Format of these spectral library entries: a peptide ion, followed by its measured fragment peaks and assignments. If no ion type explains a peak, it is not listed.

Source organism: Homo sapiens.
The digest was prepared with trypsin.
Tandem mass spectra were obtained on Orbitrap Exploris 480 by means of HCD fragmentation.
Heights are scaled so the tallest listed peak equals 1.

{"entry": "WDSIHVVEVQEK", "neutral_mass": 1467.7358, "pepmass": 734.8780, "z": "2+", "peakList": [[159.092, 0.459, "immonium W"], [237.135, 0.217, "int HV"], [258.146, 0.337, "y2-18"], [276.156, 0.308, "y2"], [302.114, 0.335, "b2"], [371.136, 0.314, "b3-18"], [386.207, 0.221, "y3-18"], [387.188, 0.291, "y3-17"], [389.144, 0.446, "b3"], [404.217, 0.222, "y3"], [456.246, 0.771, "int VEVQ"], [484.269, 0.464, "y8^2"], [503.285, 0.280, "y4"], [584.324, 0.234, "y10^2"], [632.325, 0.321, "y5"], [639.288, 0.335, "b5"], [641.833, 0.180, "y11^2"], [710.360, 0.172, "a6"], [726.365, 0.444, "precursor-17^2"], [731.393, 0.804, "y6"], [738.357, 0.395, "b6"], [830.460, 0.706, "y7"], [837.426, 0.209, "b7"], [966.468, 0.404, "b8"], [967.518, 1.000, "y8"], [1065.536, 0.272, "b9"], [1167.642, 0.173, "y10"], [1282.655, 0.166, "y11"]]}
Chance of being right: 99%

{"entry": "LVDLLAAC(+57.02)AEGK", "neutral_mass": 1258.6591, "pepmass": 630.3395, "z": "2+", "peakList": [[133.043, 0.240, "immonium C(cam)"], [147.113, 0.661, "y1"], [185.165, 1.000, "a2"], [187.109, 0.190, "y2-17"], [204.135, 0.200, "y2"], [213.160, 0.376, "b2"], [328.187, 0.642, "b3"], [564.244, 0.219, "y5"], [635.282, 0.422, "y6"], [706.319, 0.896, "y7"], [819.405, 0.589, "y8"], [932.495, 0.229, "y9"], [1047.517, 0.832, "y10"]]}
Chance of being right: 99%

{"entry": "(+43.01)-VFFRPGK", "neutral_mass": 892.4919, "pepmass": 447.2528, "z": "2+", "peakList": [[115.087, 0.778, "a1"], [120.081, 0.657, "immonium F"], [129.102, 0.094, "y1-18"], [130.086, 0.047, "y1-17"], [143.081, 0.294, "b1"], [147.113, 0.078, "y1"], [187.108, 0.033, "y2-17"], [204.135, 0.028, "y2"], [290.151, 0.030, "b2"], [301.188, 0.112, "y3"], [304.176, 0.031, "int FR"], [376.217, 0.140, "y6^2"], [438.740, 0.091, "precursor-17^2"], [451.247, 0.063, "int FFR"], [457.290, 0.105, "y4"], [576.295, 0.025, "b4-17"], [587.333, 0.043, "y5-17"], [593.316, 0.028, "b4"], [604.357, 0.647, "y5"], [734.399, 0.044, "y6-17"], [751.426, 1.000, "y6"]]}
Chance of being right: 85%